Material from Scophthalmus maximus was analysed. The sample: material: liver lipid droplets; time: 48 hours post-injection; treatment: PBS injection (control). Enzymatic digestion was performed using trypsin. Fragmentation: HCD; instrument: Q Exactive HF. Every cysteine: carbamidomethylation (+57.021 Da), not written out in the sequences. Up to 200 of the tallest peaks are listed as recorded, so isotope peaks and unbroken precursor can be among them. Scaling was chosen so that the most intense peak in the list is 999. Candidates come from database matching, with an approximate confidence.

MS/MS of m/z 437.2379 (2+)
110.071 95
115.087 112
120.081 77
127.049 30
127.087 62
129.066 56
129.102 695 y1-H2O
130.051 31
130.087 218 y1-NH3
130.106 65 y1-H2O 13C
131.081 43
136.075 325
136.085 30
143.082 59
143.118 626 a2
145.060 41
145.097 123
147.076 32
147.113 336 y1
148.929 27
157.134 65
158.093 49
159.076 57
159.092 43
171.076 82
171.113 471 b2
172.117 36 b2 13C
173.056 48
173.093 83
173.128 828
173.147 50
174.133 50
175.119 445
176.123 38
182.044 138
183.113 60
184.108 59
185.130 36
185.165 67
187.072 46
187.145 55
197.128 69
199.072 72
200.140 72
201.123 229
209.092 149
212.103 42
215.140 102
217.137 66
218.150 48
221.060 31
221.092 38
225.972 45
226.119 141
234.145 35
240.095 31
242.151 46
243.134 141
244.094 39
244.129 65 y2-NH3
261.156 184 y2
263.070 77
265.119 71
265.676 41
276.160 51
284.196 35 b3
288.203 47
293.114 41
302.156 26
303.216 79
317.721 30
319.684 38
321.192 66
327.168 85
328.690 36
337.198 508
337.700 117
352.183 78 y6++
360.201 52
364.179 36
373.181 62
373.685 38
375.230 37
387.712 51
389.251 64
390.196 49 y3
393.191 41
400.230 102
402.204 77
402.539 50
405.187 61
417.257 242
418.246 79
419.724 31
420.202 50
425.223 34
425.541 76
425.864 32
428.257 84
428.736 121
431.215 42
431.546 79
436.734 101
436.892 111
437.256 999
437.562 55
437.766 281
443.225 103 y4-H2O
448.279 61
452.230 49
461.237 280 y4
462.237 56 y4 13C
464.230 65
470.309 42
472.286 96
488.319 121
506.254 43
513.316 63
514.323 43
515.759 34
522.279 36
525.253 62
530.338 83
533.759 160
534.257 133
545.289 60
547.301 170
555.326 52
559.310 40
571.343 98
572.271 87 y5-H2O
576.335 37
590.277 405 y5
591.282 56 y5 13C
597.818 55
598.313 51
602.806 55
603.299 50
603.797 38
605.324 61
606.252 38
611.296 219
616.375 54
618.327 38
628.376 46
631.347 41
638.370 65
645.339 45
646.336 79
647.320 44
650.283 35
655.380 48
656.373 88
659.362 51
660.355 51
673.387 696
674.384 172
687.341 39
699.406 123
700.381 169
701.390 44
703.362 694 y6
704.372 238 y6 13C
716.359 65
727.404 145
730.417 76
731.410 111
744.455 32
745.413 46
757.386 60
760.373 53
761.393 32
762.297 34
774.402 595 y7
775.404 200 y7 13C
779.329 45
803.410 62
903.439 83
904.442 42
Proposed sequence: VALEAENK (prob. 99%)
Modifications: none
Calculated monoisotopic mass: 872.4603 Da
Bonds covered: 7 of 7
Measured neutral mass: 872.461 Da
Order taken from the database: none